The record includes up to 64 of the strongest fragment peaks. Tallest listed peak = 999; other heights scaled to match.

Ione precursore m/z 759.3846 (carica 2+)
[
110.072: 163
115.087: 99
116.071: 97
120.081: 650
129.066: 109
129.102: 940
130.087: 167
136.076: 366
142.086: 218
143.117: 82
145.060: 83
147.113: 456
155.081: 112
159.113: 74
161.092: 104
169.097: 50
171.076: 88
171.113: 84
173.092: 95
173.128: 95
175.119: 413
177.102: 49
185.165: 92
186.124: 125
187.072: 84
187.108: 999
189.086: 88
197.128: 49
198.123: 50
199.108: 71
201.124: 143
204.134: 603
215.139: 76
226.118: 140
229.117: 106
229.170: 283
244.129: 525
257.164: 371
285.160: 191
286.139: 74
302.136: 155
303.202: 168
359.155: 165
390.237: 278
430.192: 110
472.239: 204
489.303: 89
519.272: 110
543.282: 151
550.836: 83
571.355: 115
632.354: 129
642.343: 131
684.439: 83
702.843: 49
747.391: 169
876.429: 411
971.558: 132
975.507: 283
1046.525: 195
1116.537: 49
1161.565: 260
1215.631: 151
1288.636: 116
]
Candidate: LGK(+58.01)DAVEDLESVGK
Est. probability: 75%
Precursor neutral mass: 1516.755 Da
Fragment annotation: 129.10 y1-H2O | 130.09 y1-NH3 | 143.12 a2 | 147.11 y1 | 171.11 b2 | 186.12 y2-H2O | 187.11 y2-NH3 | 204.13 y2 | 226.12 SVG-H2O internal | 244.13 SVG internal | 286.14 DAV internal | 303.20 y3 | 359.16 GK(+58.01)D internal | 390.24 y4 | 430.19 GK(+58.01)DA internal | 472.24 b4 | 519.27 y5 | 543.28 b5 | 632.35 y6 | 642.34 b6 | 702.84 y13(2+) | 747.39 y7 | 876.43 y8 | 975.51 y9 | 1046.53 y10 | 1161.57 y11

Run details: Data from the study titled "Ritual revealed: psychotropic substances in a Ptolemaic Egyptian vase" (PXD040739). The sample: material: archaeological vase residue (pulverized pottery); extract: SDS digest with trypsin (S-Trap). Digest: trypsin. The instrument in this experiment was Q Exactive Plus; ions were fragmented by HCD.